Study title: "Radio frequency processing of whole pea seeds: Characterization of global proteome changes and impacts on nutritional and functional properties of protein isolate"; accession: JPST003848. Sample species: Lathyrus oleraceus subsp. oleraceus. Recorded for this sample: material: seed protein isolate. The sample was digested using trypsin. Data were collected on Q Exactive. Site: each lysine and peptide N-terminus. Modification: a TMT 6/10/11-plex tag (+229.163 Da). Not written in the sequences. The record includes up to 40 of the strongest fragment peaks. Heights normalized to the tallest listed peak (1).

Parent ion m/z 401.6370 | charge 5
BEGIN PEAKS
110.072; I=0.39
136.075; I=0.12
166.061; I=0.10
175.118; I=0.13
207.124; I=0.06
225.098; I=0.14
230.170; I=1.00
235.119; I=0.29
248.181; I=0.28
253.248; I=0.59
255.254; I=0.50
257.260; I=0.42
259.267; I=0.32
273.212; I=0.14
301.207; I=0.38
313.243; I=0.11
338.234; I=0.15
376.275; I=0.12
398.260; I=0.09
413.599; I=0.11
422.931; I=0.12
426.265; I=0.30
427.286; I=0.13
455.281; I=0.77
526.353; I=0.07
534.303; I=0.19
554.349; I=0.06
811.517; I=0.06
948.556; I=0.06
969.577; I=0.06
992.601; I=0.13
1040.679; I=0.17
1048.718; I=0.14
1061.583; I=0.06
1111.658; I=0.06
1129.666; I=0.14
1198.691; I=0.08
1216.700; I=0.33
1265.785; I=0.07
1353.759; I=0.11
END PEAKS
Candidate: APGVPHSHTKPYVR (0.99)
Modifications: only the fixed ones | Chemical formula: C86[13C]8H148N24[15N]2O22 | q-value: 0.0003 | Neutral mass: 2003.149 Da
Annotated peaks: 110.072 is imm H; 136.075 is imm Y; 175.118 is y1; 230.170 is tag ion; 273.212 is a1; 301.207 is b1; 398.260 is b2; 427.286 is a3; 455.281 is b3; 526.353 is a4; 534.303 is y4; 554.349 is b4; 992.601 is y6; 1111.658 is y7-H2O; 1129.666 is y7; 1198.691 is y8-H2O; 1216.700 is y8; 1353.759 is y9